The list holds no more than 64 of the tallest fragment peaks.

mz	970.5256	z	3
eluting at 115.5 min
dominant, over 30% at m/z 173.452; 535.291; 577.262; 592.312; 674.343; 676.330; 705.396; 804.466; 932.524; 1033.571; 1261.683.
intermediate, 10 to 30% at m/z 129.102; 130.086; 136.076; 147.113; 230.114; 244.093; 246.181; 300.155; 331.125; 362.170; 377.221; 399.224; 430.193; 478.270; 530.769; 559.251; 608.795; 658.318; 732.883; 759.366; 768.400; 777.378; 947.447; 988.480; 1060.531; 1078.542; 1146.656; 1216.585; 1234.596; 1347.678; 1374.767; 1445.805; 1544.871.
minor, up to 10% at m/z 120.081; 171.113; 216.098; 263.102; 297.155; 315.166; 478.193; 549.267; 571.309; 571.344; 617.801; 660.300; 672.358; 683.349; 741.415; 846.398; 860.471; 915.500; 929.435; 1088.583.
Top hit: VSQDFVTSTLSSIVALDLTQVIGGTMVK
Estimated probability: 0.99
Modifications: none
Chemical formula: C128H217N31O43S
Mass error: +2.8 ppm
Matched intensity: 80%
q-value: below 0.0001
Taxon: Sulfurospirillum multivorans
Measured neutral mass: 2908.555 Da
Marked peaks:
Imm-F 120.08
y1-H2O 129.10
y1-NH3 130.09
y1 147.11
int(VA) 171.11
int(SQ) 216.10
int(TQ) 230.11
int(QD) 244.09
y2 246.18
int(DF) 263.10
b3-H2O 297.16
int(ALD) 300.16
b3 315.17
int(SQD) 331.13
int(DFV) 362.17
y3 377.22
int(VALD) 399.22
b4 430.19
int(SQDF) 478.19
y4 478.27
y5 535.29
a5 549.27
b5-H2O 559.25
b5 577.26
y6 592.31
b6-H2O 658.32
b6 676.33
y7 705.40
b7-H2O 759.37
b7 777.38
y8 804.47
b8-H2O 846.40
y9-NH3 915.50
y9 932.52
b9-H2O 947.45
y10 1033.57
b10-H2O 1060.53
b10 1078.54
y11 1146.66
b12-H2O 1234.60
y12 1261.68
b13-H2O 1347.68
y13 1374.77
y14 1445.81
y15 1544.87

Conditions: The study's record names Sulfurospirillum multivorans and Sulfurospirillum cavolei NBRC 109482. Experimental condition: material: cells; extract: crude extract, short SDS gel cleanup. The proteins underwent trypsin digestion. Spectra from Orbitrap Fusion, fragmentation method HCD.